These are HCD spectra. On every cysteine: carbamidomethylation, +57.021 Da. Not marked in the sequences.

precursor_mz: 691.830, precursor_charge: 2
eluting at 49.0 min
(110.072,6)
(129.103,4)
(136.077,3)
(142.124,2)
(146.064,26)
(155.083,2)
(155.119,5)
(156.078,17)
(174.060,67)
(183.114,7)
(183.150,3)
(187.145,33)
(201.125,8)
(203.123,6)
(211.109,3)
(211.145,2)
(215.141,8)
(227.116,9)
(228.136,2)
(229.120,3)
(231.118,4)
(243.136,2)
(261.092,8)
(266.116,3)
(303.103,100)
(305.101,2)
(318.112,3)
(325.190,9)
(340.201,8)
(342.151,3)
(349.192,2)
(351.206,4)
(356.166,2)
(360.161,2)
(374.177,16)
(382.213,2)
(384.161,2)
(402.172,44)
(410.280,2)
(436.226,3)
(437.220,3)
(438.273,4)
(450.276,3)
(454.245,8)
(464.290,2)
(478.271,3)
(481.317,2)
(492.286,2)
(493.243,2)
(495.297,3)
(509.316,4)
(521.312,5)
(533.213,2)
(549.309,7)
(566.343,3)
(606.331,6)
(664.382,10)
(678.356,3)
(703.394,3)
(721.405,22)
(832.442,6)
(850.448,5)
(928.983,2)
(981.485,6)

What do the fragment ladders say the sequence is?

A neutral mass of 1381.645 Da follows from the precursor at m/z 691.830 with charge 2+.

For the y series, read from the C-terminus and start from water plus a proton (19.018):
y1 156.078: +137.060 = H
y2 227.116: +71.038 = A
y3 340.201: +113.085 = L/I
y4 454.245: +114.044 = N
y6 664.382: +210.137 = a gap that fits L/I + P (order open)
y7 721.405: +57.023 = G
y8 850.448: +129.043 = E
y9 981.485: +131.037 = M
How far from the last y ion to MH+? 401.17 = a stretch of undetermined residues

b ions: N-terminus first, starting mass one proton (1.007):
b1 174.060: +173.053 = M with the terminal +42.01
b2 303.103: +129.043 = E
b3 402.172: +99.069 = V
b4 533.213: +131.041 = M

Partial sequence: [Acetyl]-MEVMEG{210.137}NLAH. Any L could be I.

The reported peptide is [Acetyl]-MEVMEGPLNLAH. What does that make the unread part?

The gap of 210.137 is PL, calculated 210.137.
Its calculated mass is 1381.637 Da, and the precursor gives 1381.645.

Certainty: 99%
Peaks accounted for: {"imm H": 110.072, "a1": 146.064, "GP internal": 155.083, "y1": 156.078, "b1": 174.060, "PL-CO internal": 183.150, "EV-CO internal": 201.125, "VM-CO internal": 203.123, "EV-H2O internal": 211.109, "PL internal": 211.145, "y2": 227.116, "LN internal": 228.136, "EV internal": 229.120, "VM internal": 231.118, "ME internal": 261.092, "b2": 303.103, "MEG internal": 318.112, "PLN internal": 325.190, "y3": 340.201, "EVM-H2O internal": 342.151, "EVM internal": 360.161, "a3": 374.177, "GPLN internal": 382.213, "b3-H2O": 384.161, "b3": 402.172, "y4-NH3": 437.220, "PLNL internal": 438.273, "y4": 454.245, "PLNLA internal": 509.316, "b4": 533.213, "y6": 664.382, "y7": 721.405, "y8-H2O": 832.442, "y8": 850.448, "y9": 981.485}